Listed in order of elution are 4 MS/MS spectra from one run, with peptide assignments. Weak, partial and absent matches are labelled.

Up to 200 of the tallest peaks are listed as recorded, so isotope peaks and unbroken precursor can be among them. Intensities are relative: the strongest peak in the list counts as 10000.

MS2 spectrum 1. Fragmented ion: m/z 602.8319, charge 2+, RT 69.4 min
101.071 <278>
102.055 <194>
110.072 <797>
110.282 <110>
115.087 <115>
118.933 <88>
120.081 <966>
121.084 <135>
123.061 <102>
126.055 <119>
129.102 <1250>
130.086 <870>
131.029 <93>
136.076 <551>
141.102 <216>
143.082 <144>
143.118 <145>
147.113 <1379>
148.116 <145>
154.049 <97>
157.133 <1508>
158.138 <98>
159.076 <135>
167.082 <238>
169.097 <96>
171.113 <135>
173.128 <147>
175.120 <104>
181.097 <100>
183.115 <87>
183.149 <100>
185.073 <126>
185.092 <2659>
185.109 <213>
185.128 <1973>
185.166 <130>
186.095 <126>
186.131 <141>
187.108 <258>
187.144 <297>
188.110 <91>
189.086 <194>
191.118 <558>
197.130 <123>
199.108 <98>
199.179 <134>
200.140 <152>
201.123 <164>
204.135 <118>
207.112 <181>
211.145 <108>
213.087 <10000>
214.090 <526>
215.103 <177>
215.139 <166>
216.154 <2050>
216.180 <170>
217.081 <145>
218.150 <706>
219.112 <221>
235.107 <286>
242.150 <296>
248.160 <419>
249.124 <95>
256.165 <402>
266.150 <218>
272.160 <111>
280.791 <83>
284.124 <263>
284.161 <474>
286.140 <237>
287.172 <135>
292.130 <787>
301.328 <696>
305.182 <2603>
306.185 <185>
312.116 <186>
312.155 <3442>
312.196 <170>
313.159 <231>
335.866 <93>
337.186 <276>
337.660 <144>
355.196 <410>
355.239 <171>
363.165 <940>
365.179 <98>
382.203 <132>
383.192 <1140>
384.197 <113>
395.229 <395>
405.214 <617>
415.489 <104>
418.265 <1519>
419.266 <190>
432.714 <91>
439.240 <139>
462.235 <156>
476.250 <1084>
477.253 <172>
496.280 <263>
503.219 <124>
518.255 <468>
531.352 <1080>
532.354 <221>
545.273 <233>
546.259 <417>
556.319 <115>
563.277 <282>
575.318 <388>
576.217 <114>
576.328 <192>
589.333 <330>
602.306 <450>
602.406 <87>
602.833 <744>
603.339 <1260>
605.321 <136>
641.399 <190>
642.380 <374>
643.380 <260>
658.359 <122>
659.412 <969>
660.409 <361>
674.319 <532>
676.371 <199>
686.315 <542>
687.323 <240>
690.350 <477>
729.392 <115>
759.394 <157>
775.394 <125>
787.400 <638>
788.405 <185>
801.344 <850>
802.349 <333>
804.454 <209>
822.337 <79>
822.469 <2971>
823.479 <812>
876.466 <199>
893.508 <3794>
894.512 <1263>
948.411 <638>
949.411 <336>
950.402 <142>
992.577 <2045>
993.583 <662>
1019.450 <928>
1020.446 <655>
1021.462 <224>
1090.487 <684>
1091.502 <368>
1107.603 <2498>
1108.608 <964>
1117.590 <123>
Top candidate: PDVAYQLISAK
Posterior probability: 99%
Elemental formula: C55H89N13O17
Precursor error: -0.6 ppm
Explained intensity: 66%
Residues the ladder does not order: none
Explained peaks: 213.087 is b2; 893.508 is y8; 312.155 is b3; 822.469 is y7; 185.092 is a2; 305.182 is y3; 1107.603 is y10; 992.577 is y9; 418.265 is y4; 147.113 is y1; 894.512 is y8 isotope; 129.102 is y1-H2O; 383.192 is b4; 476.250 is internal AYQL; 531.352 is y5; 659.412 is y6; 1108.608 is y10 isotope; 363.165 is internal AYQ; 130.086 is y1-NH3; 823.479 is y7 isotope; 292.130 is internal YQ; 602.833 is precursor++; 218.150 is y2; 993.583 is y9 isotope; 787.400 is b7; 405.214 is internal YQL; 136.076 is immonium Y; 674.319 is b6; 214.090 is b2 isotope; 284.161 is a3; 546.259 is b5; 355.196 is a4; 642.380 is y6-NH3; 242.150 is internal QL; 235.107 is internal AY; 101.071 is immonium Q; 643.380 is y6-NH3 isotope; 187.108 is internal DV-CO; 286.140 is internal DVA; 313.159 is b3 isotope; 532.354 is y5 isotope; 804.454 is y7-H2O; 419.266 is y4 isotope; 641.399 is y6-H2O; 788.405 is b7 isotope; 306.185 is y3 isotope; 207.112 is internal AY-CO; 215.103 is internal DV; 477.253 is internal AYQL isotope; 201.123 is y2-NH3; 462.235 is internal VAYQ; 200.140 is y2-H2O; 148.116 is y1 isotope; 143.118 is internal VA-CO; 159.076 is internal SA; 287.172 is y3-H2O; 171.113 is internal VA; 384.197 is b4 isotope; 272.160 is internal ISA; 365.179 is b4-H2O; 188.110 is internal DV-CO isotope

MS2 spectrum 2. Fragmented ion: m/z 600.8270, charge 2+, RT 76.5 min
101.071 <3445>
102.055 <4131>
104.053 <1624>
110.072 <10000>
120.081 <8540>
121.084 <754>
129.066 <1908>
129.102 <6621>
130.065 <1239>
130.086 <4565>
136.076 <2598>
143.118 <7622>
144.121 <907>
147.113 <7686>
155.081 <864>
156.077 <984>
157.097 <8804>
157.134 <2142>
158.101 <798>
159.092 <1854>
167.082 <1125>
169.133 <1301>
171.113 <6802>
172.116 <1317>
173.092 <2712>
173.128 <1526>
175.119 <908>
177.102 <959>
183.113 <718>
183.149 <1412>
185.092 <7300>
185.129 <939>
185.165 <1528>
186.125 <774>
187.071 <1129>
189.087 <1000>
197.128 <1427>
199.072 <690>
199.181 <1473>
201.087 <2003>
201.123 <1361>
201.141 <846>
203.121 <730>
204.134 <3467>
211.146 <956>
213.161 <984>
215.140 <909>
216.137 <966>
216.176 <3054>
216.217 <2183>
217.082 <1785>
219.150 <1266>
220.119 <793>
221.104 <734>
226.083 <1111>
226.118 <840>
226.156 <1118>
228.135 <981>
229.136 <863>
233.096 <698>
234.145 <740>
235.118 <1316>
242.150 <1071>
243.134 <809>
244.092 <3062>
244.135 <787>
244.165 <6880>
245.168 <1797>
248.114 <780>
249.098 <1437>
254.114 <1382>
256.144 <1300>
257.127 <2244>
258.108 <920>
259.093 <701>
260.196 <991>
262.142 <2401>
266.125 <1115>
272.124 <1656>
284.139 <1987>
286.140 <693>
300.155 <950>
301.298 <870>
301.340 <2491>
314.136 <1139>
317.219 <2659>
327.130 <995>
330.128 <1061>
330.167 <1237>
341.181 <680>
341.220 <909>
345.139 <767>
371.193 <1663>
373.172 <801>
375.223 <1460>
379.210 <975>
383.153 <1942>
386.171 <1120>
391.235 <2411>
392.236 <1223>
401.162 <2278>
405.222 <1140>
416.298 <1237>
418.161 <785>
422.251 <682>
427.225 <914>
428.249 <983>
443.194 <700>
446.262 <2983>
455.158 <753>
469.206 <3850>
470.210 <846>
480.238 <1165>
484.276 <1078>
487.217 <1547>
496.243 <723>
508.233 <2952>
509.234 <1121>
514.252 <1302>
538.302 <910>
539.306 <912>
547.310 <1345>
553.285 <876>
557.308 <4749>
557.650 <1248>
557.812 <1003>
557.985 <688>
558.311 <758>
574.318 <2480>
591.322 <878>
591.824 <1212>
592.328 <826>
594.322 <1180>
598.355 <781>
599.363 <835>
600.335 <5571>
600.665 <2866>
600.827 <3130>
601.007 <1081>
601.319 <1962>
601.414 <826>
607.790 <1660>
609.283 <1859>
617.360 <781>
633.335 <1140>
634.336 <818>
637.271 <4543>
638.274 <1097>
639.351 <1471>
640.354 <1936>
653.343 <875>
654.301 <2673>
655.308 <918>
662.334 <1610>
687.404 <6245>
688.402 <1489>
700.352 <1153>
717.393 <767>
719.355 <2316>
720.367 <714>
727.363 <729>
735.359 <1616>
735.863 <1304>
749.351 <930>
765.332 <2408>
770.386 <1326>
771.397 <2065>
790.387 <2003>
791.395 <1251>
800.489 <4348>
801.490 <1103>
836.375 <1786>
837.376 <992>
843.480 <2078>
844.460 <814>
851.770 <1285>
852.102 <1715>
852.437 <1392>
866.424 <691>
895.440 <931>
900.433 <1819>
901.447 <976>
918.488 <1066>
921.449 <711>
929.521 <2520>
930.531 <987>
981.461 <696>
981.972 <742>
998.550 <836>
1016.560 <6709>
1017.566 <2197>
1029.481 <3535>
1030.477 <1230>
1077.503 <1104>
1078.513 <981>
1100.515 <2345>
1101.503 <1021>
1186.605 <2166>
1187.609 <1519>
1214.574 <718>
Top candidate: SPSEILQELGK
Posterior probability: 99%
Elemental formula: C52H89N13O19
Precursor error: -0.3 ppm
Explained intensity: 31%
Residues the ladder does not order: none
Explained peaks: 157.097 is a2; 147.113 is y1; 185.092 is b2; 1016.560 is y9; 129.102 is y1-H2O; 687.404 is y6; 557.308 is y10++; 130.086 is y1-NH3; 800.489 is y7; 102.055 is immonium E; 204.134 is y2; 101.071 is immonium Q; 600.827 is precursor++; 446.262 is y4; 317.219 is y3; 929.521 is y8; 574.318 is y5; 401.162 is b4; 1017.566 is y9 isotope; 383.153 is b4-H2O; 371.193 is internal LQE; 272.124 is b3; 688.402 is y6 isotope; 254.114 is b3-H2O; 514.252 is b5; 330.167 is internal SEI; 591.824 is precursor-H2O++; 314.136 is internal PSE; 167.082 is b2-H2O; 801.490 is y7 isotope; 484.276 is internal EILQ; 557.812 is y10++ isotope; 930.531 is y8 isotope; 428.249 is y4-H2O; 300.155 is internal ELG; 998.550 is y9-H2O; 592.328 is precursor-H2O++ isotope; 373.172 is a4; 158.101 is a2 isotope; 186.125 is y2-H2O; 558.311 is y10++ 2nd isotope; 496.243 is b5-H2O; 866.424 is b8-H2O

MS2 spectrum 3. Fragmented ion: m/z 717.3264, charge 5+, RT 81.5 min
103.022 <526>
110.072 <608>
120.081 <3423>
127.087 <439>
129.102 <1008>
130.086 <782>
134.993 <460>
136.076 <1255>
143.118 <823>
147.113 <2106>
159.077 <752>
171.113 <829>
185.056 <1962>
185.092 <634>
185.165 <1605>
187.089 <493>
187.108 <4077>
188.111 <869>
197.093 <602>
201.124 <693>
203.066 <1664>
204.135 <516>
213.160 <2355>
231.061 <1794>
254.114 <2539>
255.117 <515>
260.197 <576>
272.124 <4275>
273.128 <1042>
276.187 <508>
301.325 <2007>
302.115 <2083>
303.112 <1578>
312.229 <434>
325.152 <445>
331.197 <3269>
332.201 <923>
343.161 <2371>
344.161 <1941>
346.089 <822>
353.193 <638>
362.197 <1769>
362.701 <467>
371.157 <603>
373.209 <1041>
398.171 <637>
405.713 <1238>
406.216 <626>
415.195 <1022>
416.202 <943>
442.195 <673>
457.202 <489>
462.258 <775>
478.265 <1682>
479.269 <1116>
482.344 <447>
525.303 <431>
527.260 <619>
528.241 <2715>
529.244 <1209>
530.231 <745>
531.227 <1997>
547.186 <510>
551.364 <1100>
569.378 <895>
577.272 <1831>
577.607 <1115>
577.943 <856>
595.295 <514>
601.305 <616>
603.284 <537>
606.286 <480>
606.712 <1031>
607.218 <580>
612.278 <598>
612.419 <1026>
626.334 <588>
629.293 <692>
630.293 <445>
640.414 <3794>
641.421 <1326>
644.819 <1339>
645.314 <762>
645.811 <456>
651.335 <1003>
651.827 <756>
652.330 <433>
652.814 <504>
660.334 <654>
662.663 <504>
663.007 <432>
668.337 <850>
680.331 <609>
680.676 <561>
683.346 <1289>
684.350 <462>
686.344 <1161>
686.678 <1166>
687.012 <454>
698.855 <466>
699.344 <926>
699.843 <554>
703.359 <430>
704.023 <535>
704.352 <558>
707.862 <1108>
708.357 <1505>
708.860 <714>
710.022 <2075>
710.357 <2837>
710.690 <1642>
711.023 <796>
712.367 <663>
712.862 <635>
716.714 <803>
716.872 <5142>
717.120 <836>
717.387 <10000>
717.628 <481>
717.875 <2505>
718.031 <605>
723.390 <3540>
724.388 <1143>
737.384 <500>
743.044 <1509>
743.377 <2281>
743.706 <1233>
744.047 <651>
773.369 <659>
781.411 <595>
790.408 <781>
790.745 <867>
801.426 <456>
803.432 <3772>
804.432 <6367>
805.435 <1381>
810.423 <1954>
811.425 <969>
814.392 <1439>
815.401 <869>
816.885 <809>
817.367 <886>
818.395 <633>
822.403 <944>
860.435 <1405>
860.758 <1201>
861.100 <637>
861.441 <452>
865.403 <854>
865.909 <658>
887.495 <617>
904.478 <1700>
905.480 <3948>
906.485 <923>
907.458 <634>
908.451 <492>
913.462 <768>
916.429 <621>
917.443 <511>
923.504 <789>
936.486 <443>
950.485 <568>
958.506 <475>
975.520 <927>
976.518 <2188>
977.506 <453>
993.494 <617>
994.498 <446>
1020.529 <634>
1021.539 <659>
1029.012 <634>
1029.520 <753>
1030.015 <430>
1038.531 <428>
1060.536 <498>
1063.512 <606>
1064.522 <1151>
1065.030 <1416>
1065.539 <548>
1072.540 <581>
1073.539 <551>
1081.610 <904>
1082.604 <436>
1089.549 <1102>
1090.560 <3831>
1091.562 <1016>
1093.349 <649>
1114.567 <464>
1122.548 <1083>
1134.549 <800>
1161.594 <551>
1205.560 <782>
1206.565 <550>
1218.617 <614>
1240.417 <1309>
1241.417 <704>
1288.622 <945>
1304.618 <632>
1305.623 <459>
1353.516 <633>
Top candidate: DDDSNFHM(+15.99)DFIVAASNLRAENYDISPADRHK picked at isotope +3
Posterior probability: 60%
Other possibilities: DDDSN(+0.98)FHM(+15.99)DFIVAASNLRAENYDISPADRHK picked at isotope +2 (prob. 15%); DDDSNFH(+15.99)MDFIVAASNLRAENYDISPADRHK picked at isotope +3 (prob. 10%)
Explained peaks for the leading candidate: 723.390 is y6; 120.081 is immonium F; 710.357 is y19+++ isotope; 743.377 is y20+++ isotope; 147.113 is y1; 710.022 is y19+++; 810.423 is y7; 231.061 is b2; 362.197 is y6++; 203.066 is a2; 710.690 is y19+++ 2nd isotope; 743.044 is y20+++; 1065.030 is y19++ isotope; 1240.417 is b10; 136.076 is immonium Y; 405.713 is y7++; 743.706 is y20+++ 2nd isotope; 686.678 is y18+++ isotope; 686.344 is y18+++; 1064.522 is y19++; 724.388 is y6 isotope; 129.102 is y1-H2O; 811.425 is y7 isotope; 346.089 is b3; 711.023 is y19+++ 3rd isotope; 923.504 is y8; 130.086 is y1-NH3; 462.258 is y8++; 1029.520 is y18++ isotope; 1241.417 is b10 isotope; 1021.539 is y9-H2O isotope; 744.047 is y20+++ 3rd isotope; 1093.349 is b9; 353.193 is y6-H2O++; 1020.529 is y9-H2O; 1029.012 is y18++; 1353.516 is b11; 406.216 is y7++ isotope; 993.494 is y17++; 601.305 is y10++; 110.072 is immonium H; 371.157 is internal SPAD; 626.334 is y5; 1161.594 is y21-H2O++; 1065.539 is y19++ 2nd isotope; 547.186 is b9++; 662.663 is y17+++; 362.701 is y6++ isotope; 687.012 is y18+++ 2nd isotope; 1030.015 is y18++ 2nd isotope; 1038.531 is y9

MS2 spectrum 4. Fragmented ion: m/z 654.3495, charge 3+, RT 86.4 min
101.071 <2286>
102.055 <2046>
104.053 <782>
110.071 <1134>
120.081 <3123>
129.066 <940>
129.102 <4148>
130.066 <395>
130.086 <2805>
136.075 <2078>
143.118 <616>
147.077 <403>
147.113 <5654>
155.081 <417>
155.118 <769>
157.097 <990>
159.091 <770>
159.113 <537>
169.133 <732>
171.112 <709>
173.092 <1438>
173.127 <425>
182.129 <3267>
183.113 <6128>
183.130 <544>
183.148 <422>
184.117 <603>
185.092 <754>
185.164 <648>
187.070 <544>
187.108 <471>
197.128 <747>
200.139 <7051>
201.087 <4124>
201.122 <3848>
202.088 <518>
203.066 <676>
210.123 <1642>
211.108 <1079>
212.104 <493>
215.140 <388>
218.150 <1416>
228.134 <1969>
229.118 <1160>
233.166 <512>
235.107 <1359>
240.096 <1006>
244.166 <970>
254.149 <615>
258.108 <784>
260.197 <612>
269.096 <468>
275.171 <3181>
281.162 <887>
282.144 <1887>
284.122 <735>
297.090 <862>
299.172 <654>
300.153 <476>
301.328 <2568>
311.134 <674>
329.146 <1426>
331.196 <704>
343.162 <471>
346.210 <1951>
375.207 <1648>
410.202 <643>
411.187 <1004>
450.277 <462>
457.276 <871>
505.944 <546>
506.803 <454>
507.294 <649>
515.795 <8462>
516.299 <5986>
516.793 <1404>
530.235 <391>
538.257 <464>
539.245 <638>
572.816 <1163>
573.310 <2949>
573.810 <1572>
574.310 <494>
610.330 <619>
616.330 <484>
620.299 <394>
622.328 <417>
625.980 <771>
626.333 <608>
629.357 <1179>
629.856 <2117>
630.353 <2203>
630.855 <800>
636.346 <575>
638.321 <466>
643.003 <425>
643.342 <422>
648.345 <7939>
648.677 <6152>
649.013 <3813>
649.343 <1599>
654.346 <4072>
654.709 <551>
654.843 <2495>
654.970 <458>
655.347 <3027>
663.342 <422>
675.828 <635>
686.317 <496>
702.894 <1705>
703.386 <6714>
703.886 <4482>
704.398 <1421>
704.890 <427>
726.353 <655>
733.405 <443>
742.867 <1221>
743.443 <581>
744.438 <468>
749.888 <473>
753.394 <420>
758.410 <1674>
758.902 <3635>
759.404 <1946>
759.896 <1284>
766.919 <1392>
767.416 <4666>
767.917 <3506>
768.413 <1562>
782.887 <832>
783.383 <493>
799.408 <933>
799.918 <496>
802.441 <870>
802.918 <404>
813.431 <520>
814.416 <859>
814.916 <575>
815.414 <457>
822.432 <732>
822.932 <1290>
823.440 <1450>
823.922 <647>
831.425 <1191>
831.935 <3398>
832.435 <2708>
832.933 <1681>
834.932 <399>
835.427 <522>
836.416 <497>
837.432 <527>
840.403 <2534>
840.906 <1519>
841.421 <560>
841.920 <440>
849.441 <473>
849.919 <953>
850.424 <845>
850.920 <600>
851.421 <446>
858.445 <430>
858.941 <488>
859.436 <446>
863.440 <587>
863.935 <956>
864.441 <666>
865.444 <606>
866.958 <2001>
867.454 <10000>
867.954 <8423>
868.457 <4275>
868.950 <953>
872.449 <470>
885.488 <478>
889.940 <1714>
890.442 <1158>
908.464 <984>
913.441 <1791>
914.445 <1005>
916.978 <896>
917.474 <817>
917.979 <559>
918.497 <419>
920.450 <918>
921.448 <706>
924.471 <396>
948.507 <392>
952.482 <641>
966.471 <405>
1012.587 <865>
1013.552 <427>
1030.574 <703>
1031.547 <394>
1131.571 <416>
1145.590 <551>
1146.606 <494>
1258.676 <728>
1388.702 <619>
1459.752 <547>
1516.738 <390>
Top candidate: QVAEQFLN(+0.98)MRGGLGLAGAK
Posterior probability: 95%
Elemental formula: C85H141N25O26S
Precursor error: +3.4 ppm
Explained intensity: 65%
Residues the ladder does not order: G11-L15
Explained peaks: 867.454 is y17++; 515.795 is y11++; 867.954 is y17++ isotope; 648.345 is precursor-H2O+++; 200.139 is a2; 703.386 is y14++; 648.677 is precursor-H2O+++ isotope; 516.299 is y11++ isotope; 147.113 is y1; 767.416 is y15++; 703.886 is y14++ isotope; 868.457 is y17++ 2nd isotope; 129.102 is y1-H2O; 201.087 is internal AE; 654.346 is precursor+++; 201.122 is y2-NH3; 649.013 is precursor-H2O+++ 2nd isotope; 758.902 is y15-NH3++; 767.917 is y15++ isotope; 831.935 is y16++; 275.171 is y3; 120.081 is immonium F; 573.310 is y12++; 130.086 is y1-NH3; 832.435 is y16++ isotope; 101.071 is a1; 630.353 is y13++ isotope; 629.856 is y13++; 102.055 is immonium E; 228.134 is b2; 346.210 is y4; 759.404 is y15-NH3++ isotope; 282.144 is b3-NH3; 913.441 is b8-H2O; 832.933 is y16++ 2nd isotope; 210.123 is b2-H2O; 649.343 is precursor-H2O+++ 3rd isotope; 573.810 is y12++ isotope; 768.413 is y15++ 2nd isotope; 823.440 is y16-H2O++ isotope; 173.092 is internal AE-CO; 329.146 is internal AEQ; 218.150 is y2; 822.932 is y16-H2O++; 742.867 is b14-H2O++; 229.118 is internal LN(+0.98); 211.108 is b2-NH3; 240.096 is internal EQ-H2O; 914.445 is b8-H2O isotope; 411.187 is b4-NH3; 863.935 is b17-NH3++; 129.066 is internal AG; 799.408 is b7-NH3; 916.978 is y18++; 281.162 is b3-H2O; 917.474 is y18++ isotope; 630.855 is y13++ 2nd isotope; 258.108 is internal EQ; 104.053 is immonium M; 171.112 is internal VA; 1030.574 is y11; 311.134 is internal AEQ-H2O; 864.441 is b17-NH3++ isotope; 299.172 is b3; 410.202 is b4-H2O; 539.245 is b5-NH3; 143.118 is internal VA-CO; 863.440 is b17-H2O++; 743.443 is y9; 917.979 is y18++ 2nd isotope; 835.427 is b16-NH3++; 202.088 is internal AE isotope; 686.317 is b6-NH3; 574.310 is y12++ 2nd isotope; 858.941 is y17-H2O++ isotope; 300.153 is internal VAE; 872.449 is b17++; 538.257 is b5-H2O; 450.277 is y10++; 859.436 is y17-H2O++ 2nd isotope; 858.445 is y17-H2O++; 1013.552 is y11-NH3; 834.932 is b16-H2O++

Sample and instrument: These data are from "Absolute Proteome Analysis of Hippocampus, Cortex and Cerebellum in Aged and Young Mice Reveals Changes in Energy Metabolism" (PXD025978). The analysed material came from Mus musculus. Recorded for this sample: strain: C57BL/10J; extract: SDS lysate, MED FASP LysC and trypsin digest. Enzyme: trypsin. The instrument was Q Exactive HF, and the fragmentation method was HCD.